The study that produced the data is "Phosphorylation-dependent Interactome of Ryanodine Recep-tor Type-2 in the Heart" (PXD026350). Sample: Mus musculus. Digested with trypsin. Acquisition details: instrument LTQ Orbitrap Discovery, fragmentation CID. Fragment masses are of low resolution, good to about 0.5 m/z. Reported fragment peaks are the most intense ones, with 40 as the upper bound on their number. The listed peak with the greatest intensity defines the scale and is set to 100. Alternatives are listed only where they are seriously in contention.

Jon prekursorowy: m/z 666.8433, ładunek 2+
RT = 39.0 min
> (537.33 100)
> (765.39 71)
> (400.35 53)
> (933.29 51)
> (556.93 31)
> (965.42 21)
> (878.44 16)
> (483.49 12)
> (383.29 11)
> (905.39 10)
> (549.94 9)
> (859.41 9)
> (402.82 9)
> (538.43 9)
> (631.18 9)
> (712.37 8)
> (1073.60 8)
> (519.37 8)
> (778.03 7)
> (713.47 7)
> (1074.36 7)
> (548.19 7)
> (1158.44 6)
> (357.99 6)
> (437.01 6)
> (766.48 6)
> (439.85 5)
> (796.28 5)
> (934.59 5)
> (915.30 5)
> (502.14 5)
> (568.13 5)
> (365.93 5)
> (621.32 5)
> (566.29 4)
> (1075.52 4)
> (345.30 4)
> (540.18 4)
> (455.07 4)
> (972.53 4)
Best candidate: GYFSLVEHPQR
Confidence in the match: 0.99
Modified residues: none
Elemental formula: C61H89N17O17
Calculated mass: 1331.6622 Da
Error: +7.4 ppm
Residues the ladder does not order: G1-Y2, V6-E7, P9-Q10
Interpreted peaks: 383.29 (y6 2+ or y3-NH3), 400.35 (y3), 437.01 (b4-H2O), 439.85 (y7 2+), 455.07 (b4), 483.49 (y8 2+), 519.37 (y4-H2O), 537.33 (y4), 538.43 (y4 isotope), 540.18 (a5), 556.93 (y9 2+), 568.13 (b5), 765.39 (y6), 766.48 (y6 isotope), 796.28 (b7), 878.44 (y7), 905.39 (a8), 915.30 (b8-H2O), 933.29 (b8), 965.42 (y8), 1158.44 (b10)